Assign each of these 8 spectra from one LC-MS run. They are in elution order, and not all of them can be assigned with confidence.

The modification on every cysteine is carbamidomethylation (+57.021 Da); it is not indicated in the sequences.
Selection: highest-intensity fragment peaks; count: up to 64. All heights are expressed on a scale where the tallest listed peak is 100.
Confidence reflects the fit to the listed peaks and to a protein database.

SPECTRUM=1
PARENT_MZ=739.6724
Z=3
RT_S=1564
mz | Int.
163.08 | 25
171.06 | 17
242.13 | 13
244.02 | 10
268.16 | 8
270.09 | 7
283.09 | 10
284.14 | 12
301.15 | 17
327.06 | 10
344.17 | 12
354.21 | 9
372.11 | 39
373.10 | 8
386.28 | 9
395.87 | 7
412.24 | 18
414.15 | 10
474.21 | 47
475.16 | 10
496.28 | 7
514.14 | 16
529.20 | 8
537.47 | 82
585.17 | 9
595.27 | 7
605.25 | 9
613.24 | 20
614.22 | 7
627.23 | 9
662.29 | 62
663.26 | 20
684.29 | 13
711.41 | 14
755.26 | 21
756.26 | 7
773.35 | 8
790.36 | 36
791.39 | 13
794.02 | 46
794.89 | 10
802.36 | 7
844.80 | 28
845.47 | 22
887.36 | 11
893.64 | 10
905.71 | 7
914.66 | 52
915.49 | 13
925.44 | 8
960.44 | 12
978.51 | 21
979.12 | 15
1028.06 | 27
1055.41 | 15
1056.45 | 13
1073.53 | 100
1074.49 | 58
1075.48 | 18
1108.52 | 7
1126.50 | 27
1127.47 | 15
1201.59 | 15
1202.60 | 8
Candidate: none found
Neutral mass: 2215.995 Da

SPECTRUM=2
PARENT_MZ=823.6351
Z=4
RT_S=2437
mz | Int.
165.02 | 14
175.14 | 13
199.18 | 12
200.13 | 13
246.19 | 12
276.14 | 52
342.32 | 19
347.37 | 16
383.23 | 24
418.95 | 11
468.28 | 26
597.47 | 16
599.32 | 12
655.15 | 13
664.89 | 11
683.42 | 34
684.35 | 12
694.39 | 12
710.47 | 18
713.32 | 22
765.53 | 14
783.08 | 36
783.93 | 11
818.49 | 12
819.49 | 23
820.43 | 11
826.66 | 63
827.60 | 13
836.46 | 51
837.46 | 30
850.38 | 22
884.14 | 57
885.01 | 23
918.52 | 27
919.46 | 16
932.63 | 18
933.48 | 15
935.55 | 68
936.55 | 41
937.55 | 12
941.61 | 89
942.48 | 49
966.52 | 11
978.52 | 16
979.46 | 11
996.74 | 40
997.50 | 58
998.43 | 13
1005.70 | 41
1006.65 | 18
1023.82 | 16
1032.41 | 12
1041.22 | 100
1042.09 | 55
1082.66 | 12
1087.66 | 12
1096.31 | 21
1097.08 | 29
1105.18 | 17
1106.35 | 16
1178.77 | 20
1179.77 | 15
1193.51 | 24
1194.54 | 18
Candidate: LLGPQNAAAVFQAQDDSGAQDSQQHNSEHAR with an M+1 precursor (likely, 80%)
Neutral mass: 3290.511 Da (M+1 peak)
Interpreted peaks:
| m/z | ion |
|---|---|
| 175.14 | y1 |
| 246.19 | y2 |
| 383.23 | y3 |
| 599.32 | y5 |
| 713.32 | y6 |
| 850.38 | y7 |
| 978.52 | y8 |
| 1193.51 | y10 |
| 597.47 | y10(2+) |
| 783.08 | y14(2+) |
| 826.66 | y15(2+) |
| 884.14 | y16(2+) |
| 941.61 | y17(2+) |
| 1005.70 | y18(2+) |
| 1041.22 | y19(2+) |
| 1105.18 | y20(2+) |
| 1178.77 | y21(2+) |
| 694.39 | b7 |
| 765.53 | b8 |
| 836.46 | b9 |
| 935.55 | b10 |
| 1082.66 | b11 |
| 818.49 | b9-H2O |
| 918.52 | b10-NH3 |
| 199.18 | a2 |
| 837.46 | b9 iso1 |
| 919.46 | b10-NH3 iso1 |
| 936.55 | b10 iso1 |
| 979.46 | y8 iso1 |
| 1194.54 | y10 iso1 |

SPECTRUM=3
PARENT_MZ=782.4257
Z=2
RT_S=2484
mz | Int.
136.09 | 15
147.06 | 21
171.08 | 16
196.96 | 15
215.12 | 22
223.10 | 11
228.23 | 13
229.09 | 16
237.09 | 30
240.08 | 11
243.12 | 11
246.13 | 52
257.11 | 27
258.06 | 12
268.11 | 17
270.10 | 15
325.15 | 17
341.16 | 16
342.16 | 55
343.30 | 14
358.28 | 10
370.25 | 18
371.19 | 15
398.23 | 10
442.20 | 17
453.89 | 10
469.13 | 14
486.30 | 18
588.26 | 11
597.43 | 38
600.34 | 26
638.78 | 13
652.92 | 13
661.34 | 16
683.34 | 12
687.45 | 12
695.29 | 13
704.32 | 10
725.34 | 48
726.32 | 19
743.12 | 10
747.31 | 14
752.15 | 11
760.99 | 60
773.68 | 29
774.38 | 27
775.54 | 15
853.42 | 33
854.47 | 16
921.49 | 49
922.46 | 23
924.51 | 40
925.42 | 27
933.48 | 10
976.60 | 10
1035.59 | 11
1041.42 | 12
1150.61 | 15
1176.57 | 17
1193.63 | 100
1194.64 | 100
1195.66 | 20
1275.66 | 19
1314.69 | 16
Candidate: LEKDR[+0.9840]FSVNLDVK (probable, 90%)
Modified residues: citrullination on R5
Theoretical neutral mass: 1562.8304 Da
Precursor mass error: +4.1 ppm
Matched intensity: 37%
Neutral mass: 1562.837 Da
Order not shown by the fragments: L1-E2, N9-D11
Interpreted peaks:
| m/z | ion |
|---|---|
| 147.06 | y1 |
| 246.13 | y2 |
| 588.26 | y5 |
| 687.45 | y6 |
| 774.38 | y7 |
| 921.49 | y8 |
| 1193.63 | y10 |
| 597.43 | y10(2+) |
| 661.34 | y11(2+) |
| 243.12 | b2 |
| 371.19 | b3 |
| 486.30 | b4 |
| 976.60 | b8 |
| 228.23 | y2-H2O |
| 229.09 | y2-NH3 |
| 1176.57 | y10-NH3 |
| 469.13 | b4-NH3 |
| 215.12 | a2 |
| 773.68 | parent-H2O(2+) |
| 775.54 | y7 iso1 |
| 922.46 | y8 iso1 |

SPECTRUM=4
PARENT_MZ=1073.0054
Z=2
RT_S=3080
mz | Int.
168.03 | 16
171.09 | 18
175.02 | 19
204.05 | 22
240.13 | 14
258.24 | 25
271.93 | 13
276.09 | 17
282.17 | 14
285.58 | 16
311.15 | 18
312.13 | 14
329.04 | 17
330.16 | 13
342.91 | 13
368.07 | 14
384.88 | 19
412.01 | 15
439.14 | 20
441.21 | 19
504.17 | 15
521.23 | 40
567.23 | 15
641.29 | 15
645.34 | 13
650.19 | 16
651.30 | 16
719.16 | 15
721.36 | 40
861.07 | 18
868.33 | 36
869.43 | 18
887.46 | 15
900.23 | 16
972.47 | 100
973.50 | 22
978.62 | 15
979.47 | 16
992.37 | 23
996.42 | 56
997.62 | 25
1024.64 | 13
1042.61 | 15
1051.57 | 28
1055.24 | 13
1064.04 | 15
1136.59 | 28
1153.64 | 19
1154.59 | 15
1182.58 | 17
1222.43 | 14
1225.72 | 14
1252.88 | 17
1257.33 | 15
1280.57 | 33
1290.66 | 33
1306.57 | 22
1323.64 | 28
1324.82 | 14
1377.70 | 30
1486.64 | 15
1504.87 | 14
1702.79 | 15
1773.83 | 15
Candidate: LGSAGGTDYGLR[+0.9840]QFAEGSTEK (probable, 90%)
Modified residues: citrullination on R12
Theoretical neutral mass: 2144.0022 Da
Precursor mass error: -2.8 ppm
Matched intensity: 44%
Neutral mass: 2143.996 Da
Order not shown by the fragments: L1-G2, T7-D8, G10-L11, G17-T19, E20-K21
Interpreted peaks:
| m/z | ion |
|---|---|
| 276.09 | y2 |
| 521.23 | y5 |
| 650.19 | y6 |
| 721.36 | y7 |
| 868.33 | y8 |
| 996.42 | y9 |
| 1153.64 | y10 |
| 1323.64 | y12 |
| 1486.64 | y13 |
| 1702.79 | y15 |
| 171.09 | b2 |
| 258.24 | b3 |
| 329.04 | b4 |
| 992.37 | b11 |
| 504.17 | y5-NH3 |
| 1136.59 | y10-NH3 |
| 1306.57 | y12-NH3 |
| 240.13 | b3-H2O |
| 311.15 | b4-H2O |
| 368.07 | b5-H2O |
| 641.29 | b8-H2O |
| 1064.04 | parent-H2O(2+) |
| 869.43 | y8 iso1 |
| 997.62 | y9 iso1 |
| 1154.59 | y10 iso1 |
| 1324.82 | y12 iso1 |

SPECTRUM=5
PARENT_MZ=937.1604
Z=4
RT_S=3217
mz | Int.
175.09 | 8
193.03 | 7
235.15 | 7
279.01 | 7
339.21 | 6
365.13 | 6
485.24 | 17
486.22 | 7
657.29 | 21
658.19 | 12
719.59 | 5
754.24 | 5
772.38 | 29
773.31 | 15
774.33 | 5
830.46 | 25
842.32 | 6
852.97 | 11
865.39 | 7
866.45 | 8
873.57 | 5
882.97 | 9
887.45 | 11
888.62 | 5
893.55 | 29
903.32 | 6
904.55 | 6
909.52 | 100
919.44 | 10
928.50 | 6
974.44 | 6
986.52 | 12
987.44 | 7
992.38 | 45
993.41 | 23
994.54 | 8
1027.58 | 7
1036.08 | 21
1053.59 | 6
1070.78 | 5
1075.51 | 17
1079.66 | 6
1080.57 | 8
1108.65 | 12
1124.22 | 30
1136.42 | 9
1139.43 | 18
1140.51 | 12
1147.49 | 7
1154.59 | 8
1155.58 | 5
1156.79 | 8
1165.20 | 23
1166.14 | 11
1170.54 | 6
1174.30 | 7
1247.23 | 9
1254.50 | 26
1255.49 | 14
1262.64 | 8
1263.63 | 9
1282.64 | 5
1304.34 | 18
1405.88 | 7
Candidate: GPQGHQGPAGP[+15.9949]P[+15.9949]GPP[+15.9949]GPP[+15.9949]GP[+15.9949]PGVSGGGYDFGYDGDFYR (unlikely, 25%); else GPQGHQGPAGPP[+15.9949]GP[+15.9949]P[+15.9949]GPP[+15.9949]GP[+15.9949]PGVSGGGYDFGYDGDFYR (unlikely, 20%); else GPQGHQGPAGP[+15.9949]PGP[+15.9949]P[+15.9949]GPP[+15.9949]GPP[+15.9949]GVSGGGYDFGYDGDFYR (unlikely, 10%); else GPQGHQGPAGP[+15.9949]P[+15.9949]GP[+15.9949]P[+15.9949]GPP[+15.9949]GPPGVSGGGYDFGYDGDFYR (unlikely, 5%)
Localization is not certain.
Neutral mass: 3744.612 Da
Interpreted peaks, assuming the first:
| m/z | ion |
|---|---|
| 175.09 | y1 |
| 485.24 | y3 |
| 657.29 | y5 |
| 772.38 | y6 |
| 992.38 | y8 |
| 1139.43 | y9 |
| 1254.50 | y10 |
| 830.46 | b9 |
| 887.45 | b10 |
| 1170.54 | b13 |
| 852.97 | b19(2+) |
| 909.52 | b20(2+) |
| 986.52 | b22(2+) |
| 1036.08 | b23(2+) |
| 1079.66 | b24(2+) |
| 1165.20 | b27(2+) |
| 1304.34 | b29(2+) |
| 754.24 | y6-H2O |
| 974.44 | y8-H2O |
| 1136.42 | b26(2+) or y34(3+) |
| 486.22 | y3 iso1 |
| 658.19 | y5 iso1 |
| 773.31 | y6 iso1 |
| 888.62 | b10 iso1 |
| 993.41 | y8 iso1 |
| 1140.51 | y9 iso1 |
| 1255.49 | y10 iso1 |

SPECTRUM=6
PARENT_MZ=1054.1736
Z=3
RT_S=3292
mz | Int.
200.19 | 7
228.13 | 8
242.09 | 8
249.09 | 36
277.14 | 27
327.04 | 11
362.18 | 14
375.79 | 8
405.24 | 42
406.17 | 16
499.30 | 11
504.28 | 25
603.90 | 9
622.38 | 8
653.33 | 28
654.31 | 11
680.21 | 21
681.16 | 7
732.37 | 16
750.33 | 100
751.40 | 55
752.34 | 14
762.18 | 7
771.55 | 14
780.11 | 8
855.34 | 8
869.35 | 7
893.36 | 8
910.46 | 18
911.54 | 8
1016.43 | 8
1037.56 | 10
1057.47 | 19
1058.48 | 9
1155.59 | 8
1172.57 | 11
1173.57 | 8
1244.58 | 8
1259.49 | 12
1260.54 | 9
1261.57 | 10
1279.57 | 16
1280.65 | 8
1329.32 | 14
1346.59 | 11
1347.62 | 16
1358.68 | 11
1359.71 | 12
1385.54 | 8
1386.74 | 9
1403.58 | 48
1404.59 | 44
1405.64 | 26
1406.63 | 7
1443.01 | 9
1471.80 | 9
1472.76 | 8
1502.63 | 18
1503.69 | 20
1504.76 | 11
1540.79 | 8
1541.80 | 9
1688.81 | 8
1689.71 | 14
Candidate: YIQVVYLHNNN[+0.9840]ISVVGSSDFCPPGHNTK (possible, 60%); else YIQVVYLHN[+0.9840]NNISVVGSSDFCPPGHNTK (unlikely, 10%); else YIQVVYLHNN[+0.9840]NISVVGSSDFCPPGHNTK (unlikely, 5%)
Localization is not certain.
Neutral mass: 3159.499 Da
Interpreted peaks, assuming the first:
| m/z | ion |
|---|---|
| 362.18 | y3 |
| 499.30 | y4 |
| 653.33 | y6 |
| 750.33 | y7 |
| 375.79 | y7(2+) |
| 910.46 | y8 |
| 1057.47 | y9 |
| 1172.57 | y10 |
| 1259.49 | y11 |
| 1346.59 | y12 |
| 1403.58 | y13 |
| 1502.63 | y14 |
| 1688.81 | y16 |
| 1279.57 | y23(2+) |
| 1329.32 | y24(2+) |
| 1443.01 | y26(2+) |
| 277.14 | b2 |
| 405.24 | b3 |
| 504.28 | b4 |
| 1244.58 | b10 |
| 1359.71 | b11 |
| 1472.76 | b12 |
| 732.37 | y7-H2O |
| 893.36 | y8-NH3 |
| 1385.54 | y13-H2O |
| 1541.80 | b13-H2O |
| 249.09 | a2 |
| 1016.43 | y19(2+) or b8 |
| 406.17 | b3 iso1 |
| 654.31 | y6 iso1 |
| 751.40 | y7 iso1 |
| 911.54 | y8 iso1 |
| 1058.48 | y9 iso1 |
| 1173.57 | y10 iso1 |
| 1260.54 | y11 iso1 |
| 1404.59 | y13 iso1 |
| 1503.69 | y14 iso1 |

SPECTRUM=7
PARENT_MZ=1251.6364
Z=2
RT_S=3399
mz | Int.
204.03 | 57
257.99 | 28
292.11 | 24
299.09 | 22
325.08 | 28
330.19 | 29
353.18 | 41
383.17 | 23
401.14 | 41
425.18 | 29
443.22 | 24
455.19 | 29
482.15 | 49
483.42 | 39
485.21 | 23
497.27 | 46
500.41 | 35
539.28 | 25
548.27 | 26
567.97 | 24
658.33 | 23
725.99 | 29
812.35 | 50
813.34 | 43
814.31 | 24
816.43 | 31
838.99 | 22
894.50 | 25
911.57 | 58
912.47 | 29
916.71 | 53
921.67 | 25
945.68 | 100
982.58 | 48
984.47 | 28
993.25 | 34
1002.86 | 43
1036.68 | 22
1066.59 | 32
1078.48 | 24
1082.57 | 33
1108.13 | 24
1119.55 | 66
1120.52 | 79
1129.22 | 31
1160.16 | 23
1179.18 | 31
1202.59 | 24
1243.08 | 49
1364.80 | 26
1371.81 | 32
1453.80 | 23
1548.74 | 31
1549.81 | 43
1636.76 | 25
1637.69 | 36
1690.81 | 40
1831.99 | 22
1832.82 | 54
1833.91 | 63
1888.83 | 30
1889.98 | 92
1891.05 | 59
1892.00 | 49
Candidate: VASIEIGPVSGQ[+0.9840]IMHAVGEEGGHVK (likely, 65%)
Neutral mass: 2501.258 Da
Interpreted peaks:
| m/z | ion |
|---|---|
| 383.17 | y3 |
| 497.27 | y5 |
| 812.35 | y8 |
| 911.57 | y9 |
| 982.58 | y10 |
| 1119.55 | y11 |
| 1549.81 | y15 |
| 1636.76 | y16 |
| 1832.82 | y18 |
| 1889.98 | y19 |
| 945.68 | y19(2+) |
| 1066.59 | y21(2+) |
| 1202.59 | y24(2+) |
| 257.99 | b3 |
| 500.41 | b5 |
| 1690.81 | b17 |
| 1129.22 | b23(2+) |
| 894.50 | y9-NH3 |
| 353.18 | b4-H2O |
| 482.15 | b5-H2O |
| 1243.08 | parent-H2O(2+) |
| 912.47 | y9 iso1 |
| 1833.91 | y18 iso1 |
| 1891.05 | y19 iso1 |

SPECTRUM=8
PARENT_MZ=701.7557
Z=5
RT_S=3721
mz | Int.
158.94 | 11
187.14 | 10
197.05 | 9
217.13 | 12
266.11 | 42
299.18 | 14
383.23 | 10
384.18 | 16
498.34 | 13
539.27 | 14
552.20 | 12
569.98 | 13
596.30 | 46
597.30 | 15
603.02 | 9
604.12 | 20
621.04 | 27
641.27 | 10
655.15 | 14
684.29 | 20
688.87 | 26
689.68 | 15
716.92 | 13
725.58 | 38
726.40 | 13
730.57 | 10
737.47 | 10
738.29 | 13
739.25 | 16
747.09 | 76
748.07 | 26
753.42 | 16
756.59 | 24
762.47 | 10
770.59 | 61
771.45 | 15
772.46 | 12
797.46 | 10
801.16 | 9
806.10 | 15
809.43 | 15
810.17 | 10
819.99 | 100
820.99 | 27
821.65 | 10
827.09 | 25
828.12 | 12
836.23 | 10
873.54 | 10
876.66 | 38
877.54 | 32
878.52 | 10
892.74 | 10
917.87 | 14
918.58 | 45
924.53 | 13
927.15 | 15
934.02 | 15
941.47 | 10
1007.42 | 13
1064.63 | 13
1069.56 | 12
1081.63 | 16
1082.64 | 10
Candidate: AGHPFMWNQHLGYVLTCPSNLGTGLR[+0.9840]GGVHVK (probable, 90%)
Modified residues: citrullination on R26
Theoretical neutral mass: 3503.7343 Da
Precursor mass error: +2.2 ppm
Matched intensity: 45%
Neutral mass: 3503.742 Da
Order not shown by the fragments: A1-H3, P4-M6, W7-N8, H10-G12, P18-L21, G22-L25, G28-V29, H30-K32
Interpreted peaks:
| m/z | ion |
|---|---|
| 383.23 | y3 |
| 539.27 | y5 |
| 596.30 | y6 |
| 753.42 | y7 |
| 1081.63 | y11 |
| 747.09 | y15(2+) |
| 827.09 | y16(2+) |
| 934.02 | y18(2+) |
| 266.11 | b3 |
| 641.27 | b6 |
| 941.47 | b8 |
| 1069.56 | b9 |
| 688.87 | b12(2+) |
| 770.59 | b13(2+) |
| 819.99 | b14(2+) |
| 876.66 | b15(2+) |
| 927.15 | b16(2+) |
| 158.94 | W immonium |
| 597.30 | y6 iso1 |
| 1082.64 | y11 iso1 |

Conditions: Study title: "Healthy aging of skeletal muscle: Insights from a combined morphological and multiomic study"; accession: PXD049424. Species sampled: Homo sapiens. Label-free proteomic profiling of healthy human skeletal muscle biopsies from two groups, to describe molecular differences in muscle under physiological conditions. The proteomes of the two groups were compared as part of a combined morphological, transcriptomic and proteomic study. Recorded for this sample: material: skeletal muscle biopsy; clinical group: healthy (no neuromuscular disorder); extract: whole tissue protein lysate, tryptic digest. The digesting enzyme was trypsin. Mass spectrometer Orbitrap Fusion Lumos, fragmentation HCD. Fragments were measured at unit resolution, so match them within 0.5 m/z.